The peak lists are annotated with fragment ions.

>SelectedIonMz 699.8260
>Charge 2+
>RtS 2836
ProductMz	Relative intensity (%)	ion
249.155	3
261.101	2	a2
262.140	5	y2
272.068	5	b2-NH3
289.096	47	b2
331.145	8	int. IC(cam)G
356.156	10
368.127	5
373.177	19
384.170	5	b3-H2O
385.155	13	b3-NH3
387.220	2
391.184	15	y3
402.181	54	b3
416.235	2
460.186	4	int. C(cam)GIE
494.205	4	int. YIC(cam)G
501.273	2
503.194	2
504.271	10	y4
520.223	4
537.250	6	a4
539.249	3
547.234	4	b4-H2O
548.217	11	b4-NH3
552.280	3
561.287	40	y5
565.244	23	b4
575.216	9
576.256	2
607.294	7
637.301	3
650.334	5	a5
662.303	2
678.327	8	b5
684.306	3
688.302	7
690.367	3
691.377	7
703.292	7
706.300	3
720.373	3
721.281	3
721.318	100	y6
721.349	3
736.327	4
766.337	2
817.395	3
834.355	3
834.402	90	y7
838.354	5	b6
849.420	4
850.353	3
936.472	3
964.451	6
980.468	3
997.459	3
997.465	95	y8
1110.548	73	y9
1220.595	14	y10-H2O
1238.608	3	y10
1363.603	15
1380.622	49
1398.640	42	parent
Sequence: C(cam)QIYIC(cam)GIEDK (prob. 50%) / C(cam)QLYIC(cam)GIEDK (prob. 50%)
The sequence fits with Ile and with Leu.
Measured neutral mass: 1397.637 Da

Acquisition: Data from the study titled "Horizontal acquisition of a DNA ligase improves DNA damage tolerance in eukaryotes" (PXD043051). Organism: Adineta vaga. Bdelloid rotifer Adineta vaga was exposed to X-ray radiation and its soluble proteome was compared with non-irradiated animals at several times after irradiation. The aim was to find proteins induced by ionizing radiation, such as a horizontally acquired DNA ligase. Sample details: material: whole animal soluble protein extract. Proteolysis: trypsin. MS used: timsTOF Pro.